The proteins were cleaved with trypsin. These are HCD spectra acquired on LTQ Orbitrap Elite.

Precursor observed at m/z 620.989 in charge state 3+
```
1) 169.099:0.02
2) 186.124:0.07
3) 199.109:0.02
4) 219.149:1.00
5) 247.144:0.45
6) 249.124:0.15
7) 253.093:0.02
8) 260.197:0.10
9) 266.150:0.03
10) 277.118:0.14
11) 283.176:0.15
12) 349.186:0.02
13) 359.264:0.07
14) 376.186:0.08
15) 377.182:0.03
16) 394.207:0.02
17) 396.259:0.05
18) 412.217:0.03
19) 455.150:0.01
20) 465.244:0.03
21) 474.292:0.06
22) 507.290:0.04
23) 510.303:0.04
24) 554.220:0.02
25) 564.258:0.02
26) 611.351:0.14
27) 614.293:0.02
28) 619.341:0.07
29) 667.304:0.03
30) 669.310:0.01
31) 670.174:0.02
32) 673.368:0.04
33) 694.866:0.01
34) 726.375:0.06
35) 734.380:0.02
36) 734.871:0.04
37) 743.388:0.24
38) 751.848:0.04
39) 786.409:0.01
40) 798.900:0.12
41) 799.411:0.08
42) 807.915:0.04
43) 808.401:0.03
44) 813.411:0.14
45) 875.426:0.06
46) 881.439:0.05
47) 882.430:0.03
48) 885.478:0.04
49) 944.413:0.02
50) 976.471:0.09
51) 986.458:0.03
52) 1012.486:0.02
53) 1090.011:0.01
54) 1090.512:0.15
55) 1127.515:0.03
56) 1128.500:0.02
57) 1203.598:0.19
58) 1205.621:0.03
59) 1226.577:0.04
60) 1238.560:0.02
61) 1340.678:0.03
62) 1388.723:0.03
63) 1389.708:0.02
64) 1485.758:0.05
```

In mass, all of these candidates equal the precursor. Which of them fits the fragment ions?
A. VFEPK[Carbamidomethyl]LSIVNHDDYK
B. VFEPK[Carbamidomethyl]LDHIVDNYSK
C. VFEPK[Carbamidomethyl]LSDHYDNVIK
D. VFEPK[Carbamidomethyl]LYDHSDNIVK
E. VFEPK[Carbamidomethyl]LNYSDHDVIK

VFEPK[Carbamidomethyl]LNYSDHDVIK (E). Per candidate, the matched b and y ions number 10 for A, 11 for B, 13 for C, 13 for D and 19 for E.

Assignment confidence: 90%
Ions assigned: y(2) at 260.20, y(3) at 359.26, y(4) at 474.29, y(5) at 611.35, y(6) at 726.38, y(7) at 813.41, y(8) at 976.47, y(9) at 1090.51, y(10) at 1203.60, y(11) at 1388.72, y(11)++ at 694.87, y(12) at 1485.76, y(12)++ at 743.39, y(13)++ at 807.92, y(14)++ at 881.44, b(2) at 247.14, b(3) at 376.19, b(7) at 885.48, b(12)++ at 751.85, y(12)-H2O++ at 734.38, y(12)-NH3++ at 734.87, y(13)-H2O++ at 798.90, a(2) at 219.15, FE-CO internal at 249.12, DH internal at 253.09, FE internal at 277.12, PK[Carbamidomethyl] internal at 283.18, EPK[Carbamidomethyl]-H2O internal at 394.21, PK[Carbamidomethyl]L internal at 396.26, EPK[Carbamidomethyl] internal at 412.22, SDHD internal at 455.15, HDVI internal at 465.24, PK[Carbamidomethyl]LN internal at 510.30, PK[Carbamidomethyl]LNY internal at 673.37